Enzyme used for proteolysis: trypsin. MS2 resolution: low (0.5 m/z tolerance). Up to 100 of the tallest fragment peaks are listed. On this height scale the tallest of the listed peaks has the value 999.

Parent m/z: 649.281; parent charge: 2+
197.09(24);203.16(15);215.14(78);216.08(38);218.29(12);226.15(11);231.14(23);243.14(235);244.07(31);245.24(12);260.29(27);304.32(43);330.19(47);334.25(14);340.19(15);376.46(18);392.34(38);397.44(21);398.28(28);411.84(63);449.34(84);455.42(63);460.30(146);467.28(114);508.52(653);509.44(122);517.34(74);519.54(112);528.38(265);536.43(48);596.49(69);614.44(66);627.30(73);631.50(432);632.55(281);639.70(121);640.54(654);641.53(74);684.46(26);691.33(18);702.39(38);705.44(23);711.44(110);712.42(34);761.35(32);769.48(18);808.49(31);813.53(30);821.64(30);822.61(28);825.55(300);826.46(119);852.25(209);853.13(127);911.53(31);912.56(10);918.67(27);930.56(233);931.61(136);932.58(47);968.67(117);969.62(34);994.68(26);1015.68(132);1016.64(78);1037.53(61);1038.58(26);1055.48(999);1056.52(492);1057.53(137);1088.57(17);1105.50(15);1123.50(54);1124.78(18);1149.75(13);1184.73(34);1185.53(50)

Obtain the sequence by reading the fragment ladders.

Converting the precursor at m/z 649.281 (2+) to neutral mass gives 1296.547 Da.

y series, reading in from the C-terminus, initial value water plus a proton (19.018):
y2 304.32: +285.30 = a gap that fits E + R, or V + W (order open)
y3 467.28: +162.96 = Y
y4 596.49: +129.21 = E
y5 711.44: +114.95 = D
y6 825.55: +114.11 = N
y ion 968.67: +143.12 = an open gap
y ion 1055.48: +86.81 = S
y ion 1184.73: +129.25 = E
Spacing between the final y ion and MH+: 112.82 = L/I

b series from the N-terminal end, starting value H+ (1.007):
b2 243.14: +242.13 = a gap that fits E + L/I, or K/Q + N (order open)
b3 330.19: +87.05 = S
b ion 702.39: +372.20 = tentatively W + W
b ion 994.68: +292.29 = a gap that fits E + Y (order open)
b ion 1123.50: +128.82 = E
What remains between the final b ion and the whole peptide (MH+, less water)? 156.04 = R

Partial sequence: LES<143.12>NDEYER. I and L are not distinguished.

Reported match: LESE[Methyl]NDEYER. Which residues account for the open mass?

E[Methyl] weighs 143.058, for the gap of 143.12.
Total: 1296.547 Da calculated, 1296.547 Da from the precursor.

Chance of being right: 90%
Marked peaks: 304.32: y2, 467.28: y3, 596.49: y4, 711.44: y5, 825.55: y6, 968.67: y7, 1055.48: y8, 528.38: y8^2, 1184.73: y9, 243.14: b2, 330.19: b3, 702.39: b6, 994.68: b8, 1123.50: b9, 449.34: y3-18, 808.49: y6-17, 1037.53: y8-18, 519.54: y8-18^2, 455.42: b4-18, 684.46: b6-18, 813.53: b7-18, 1105.50: b9-18, 215.14: a2, 640.54: precursor-18^2, 712.42: y5 iso1, 826.46: y6 iso1, 969.62: y7 iso1, 1056.52: y8 iso1